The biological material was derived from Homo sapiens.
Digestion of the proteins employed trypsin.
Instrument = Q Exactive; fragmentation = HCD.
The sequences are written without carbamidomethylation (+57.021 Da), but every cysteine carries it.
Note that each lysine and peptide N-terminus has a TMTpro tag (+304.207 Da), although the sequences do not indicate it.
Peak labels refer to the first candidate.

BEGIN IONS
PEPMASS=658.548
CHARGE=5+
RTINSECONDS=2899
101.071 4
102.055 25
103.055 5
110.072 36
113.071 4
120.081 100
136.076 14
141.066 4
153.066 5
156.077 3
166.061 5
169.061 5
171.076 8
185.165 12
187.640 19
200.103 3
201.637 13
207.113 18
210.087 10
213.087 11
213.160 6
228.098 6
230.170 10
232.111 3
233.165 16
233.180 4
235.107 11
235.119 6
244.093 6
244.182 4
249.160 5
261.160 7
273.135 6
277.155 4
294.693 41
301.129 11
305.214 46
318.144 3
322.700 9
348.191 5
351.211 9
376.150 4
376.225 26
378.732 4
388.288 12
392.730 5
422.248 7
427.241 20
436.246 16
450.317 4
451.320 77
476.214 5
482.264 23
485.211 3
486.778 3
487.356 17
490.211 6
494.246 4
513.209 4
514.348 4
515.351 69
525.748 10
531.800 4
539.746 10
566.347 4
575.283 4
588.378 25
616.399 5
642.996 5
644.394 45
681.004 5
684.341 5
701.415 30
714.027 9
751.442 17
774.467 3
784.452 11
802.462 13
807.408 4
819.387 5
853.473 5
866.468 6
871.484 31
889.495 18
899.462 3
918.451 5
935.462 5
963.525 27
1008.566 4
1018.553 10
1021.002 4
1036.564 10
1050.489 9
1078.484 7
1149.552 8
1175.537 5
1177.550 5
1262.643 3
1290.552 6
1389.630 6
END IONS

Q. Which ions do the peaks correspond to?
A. 451.320 -> y1+, 588.378 -> y2+, 294.693 -> y2++, 751.442 -> y3+, 376.225 -> y3++, 866.468 -> y4+, 963.525 -> y5+, 482.264 -> y5++, 531.800 -> y6++, 899.462 -> y12++, 1021.002 -> y14++, 681.004 -> y14+++, 714.027 -> y15+++, 515.351 -> b2+, 644.394 -> b3+, 701.415 -> b4+, 802.462 -> b5+, 889.495 -> b6+, 1036.564 -> b7+, 784.452 -> b5-H2O+, 871.484 -> b6-H2O+, 1018.553 -> b7-H2O+, 487.356 -> a2+, 616.399 -> a3+, 774.467 -> a5+, 1008.566 -> a7+, 185.165 -> int(IV-CO), 200.103 -> int(QA), 207.113 -> int(SF-CO), 213.087 -> int(PD), 213.160 -> int(IV), 233.165 -> int(FI-CO), 235.107 -> int(SF), 235.119 -> int(PH), 244.093 -> int(DQ), 261.160 -> int(FI), 273.135 -> int(YH-CO), 301.129 -> int(YH), 348.191 -> int(SFI), 376.150 -> int(PDY), 513.209 -> int(PDYH), 101.071 -> Imm-Q, 102.055 -> Imm-E, 110.072 -> Imm-H, 120.081 -> Imm-F, 136.076 -> Imm-Y, 305.214 -> intact tag

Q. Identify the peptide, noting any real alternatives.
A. PLEGTSFIVDQANRPHCVPDYHK [very high, 99%]

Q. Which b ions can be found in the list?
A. b2, b3, b4, b5, b6 and b7.

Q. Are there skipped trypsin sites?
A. None were missed.

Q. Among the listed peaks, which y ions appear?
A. y1, y2, y3, y4, y5, y6, y12, y14 and y15.

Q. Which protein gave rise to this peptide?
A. Zyxin (ZYX, Q15942), residues 476 to 498.